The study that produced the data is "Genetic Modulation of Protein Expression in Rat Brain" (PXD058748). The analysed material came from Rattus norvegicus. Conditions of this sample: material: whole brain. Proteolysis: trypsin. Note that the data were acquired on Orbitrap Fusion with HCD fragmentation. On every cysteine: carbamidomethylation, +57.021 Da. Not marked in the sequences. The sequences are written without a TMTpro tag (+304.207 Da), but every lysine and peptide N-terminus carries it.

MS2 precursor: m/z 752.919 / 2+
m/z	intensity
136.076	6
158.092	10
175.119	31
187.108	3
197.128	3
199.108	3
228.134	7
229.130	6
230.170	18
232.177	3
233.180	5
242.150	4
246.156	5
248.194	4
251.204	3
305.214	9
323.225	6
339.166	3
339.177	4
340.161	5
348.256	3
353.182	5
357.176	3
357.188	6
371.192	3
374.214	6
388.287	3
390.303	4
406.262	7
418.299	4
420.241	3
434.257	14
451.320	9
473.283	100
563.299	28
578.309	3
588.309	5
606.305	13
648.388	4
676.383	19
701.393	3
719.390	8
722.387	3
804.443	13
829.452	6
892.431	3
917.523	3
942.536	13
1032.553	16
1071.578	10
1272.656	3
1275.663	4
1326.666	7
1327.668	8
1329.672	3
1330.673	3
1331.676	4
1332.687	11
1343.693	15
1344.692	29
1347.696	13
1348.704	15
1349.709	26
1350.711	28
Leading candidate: EEIQLDVQAR (confidence 99%)
Calculated mass: 1503.8218 Da | Cleavages seen: 9 of 9 | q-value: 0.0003 | Measured neutral mass: 1503.823 Da
Ion assignments:
| m/z | ion |
|---|---|
| 158.092 | y1-17 |
| 175.119 | y1 |
| 228.134 | int. VQ |
| 229.130 | y2-17 |
| 242.150 | int. IQ |
| 246.156 | y2 |
| 305.214 | whole tag |
| 353.182 | int. EIQ-18 |
| 357.176 | int. QLD |
| 357.188 | y3-17 |
| 371.192 | int. EIQ |
| 374.214 | y3 |
| 406.262 | a1 |
| 434.257 | b1 |
| 473.283 | y4 |
| 563.299 | b2 |
| 588.309 | y5 |
| 648.388 | a3 |
| 676.383 | b3 |
| 701.393 | y6 |
| 804.443 | b4 |
| 829.452 | y7 |
| 917.523 | b5 |
| 942.536 | y8 |
| 1032.553 | b6 |
| 1071.578 | y9 |